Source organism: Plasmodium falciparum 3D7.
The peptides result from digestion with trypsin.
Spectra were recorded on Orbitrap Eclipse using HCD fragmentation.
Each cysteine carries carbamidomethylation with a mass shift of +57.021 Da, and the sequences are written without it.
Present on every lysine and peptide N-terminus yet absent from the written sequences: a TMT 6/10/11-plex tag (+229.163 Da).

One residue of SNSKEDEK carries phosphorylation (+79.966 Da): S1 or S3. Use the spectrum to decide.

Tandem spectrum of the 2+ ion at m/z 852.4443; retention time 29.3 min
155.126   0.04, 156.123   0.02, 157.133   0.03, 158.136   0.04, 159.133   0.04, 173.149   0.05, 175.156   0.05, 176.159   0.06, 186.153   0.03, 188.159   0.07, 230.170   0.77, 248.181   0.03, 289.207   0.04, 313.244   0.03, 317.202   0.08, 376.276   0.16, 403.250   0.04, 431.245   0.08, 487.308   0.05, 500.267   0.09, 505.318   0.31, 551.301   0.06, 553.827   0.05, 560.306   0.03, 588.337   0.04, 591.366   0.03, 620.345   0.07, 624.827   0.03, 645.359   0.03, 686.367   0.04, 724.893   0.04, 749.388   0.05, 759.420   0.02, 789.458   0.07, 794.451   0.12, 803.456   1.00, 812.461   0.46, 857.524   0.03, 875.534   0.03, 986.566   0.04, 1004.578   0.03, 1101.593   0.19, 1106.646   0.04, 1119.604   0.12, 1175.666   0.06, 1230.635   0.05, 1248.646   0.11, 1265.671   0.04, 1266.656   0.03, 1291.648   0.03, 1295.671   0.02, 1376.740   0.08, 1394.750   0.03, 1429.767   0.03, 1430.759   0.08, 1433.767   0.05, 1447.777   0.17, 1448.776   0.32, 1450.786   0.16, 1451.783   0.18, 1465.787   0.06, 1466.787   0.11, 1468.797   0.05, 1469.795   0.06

Placement on S3 fits b1+ at 317.202 and b2+ at 431.245; placement on S1 does not. S3 is the modified position, so the peptide reads SNS[+79.9663]KEDEK.

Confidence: very strong
Fragment annotation:
intact tag 230.17
a1+ 289.21
b1+ 317.20
y1+ 376.28
a2+ 403.25
b2+ 431.25
y2-H2O+ 487.31
b3-H3PO4+ 500.27
y2+ 505.32
b6-H3PO4++ 551.30
y5++ 553.83
y6-H3PO4++ 588.34
y3+ 620.35
y7-H3PO4++ 645.36
y4+ 749.39
precursor-H3PO4++ 803.46
b4-H3PO4+ 857.52
b5-H3PO4+ 986.57
b6-H3PO4+ 1101.59
y5+ 1106.65
y6-H3PO4+ 1175.67
b7-H3PO4+ 1230.64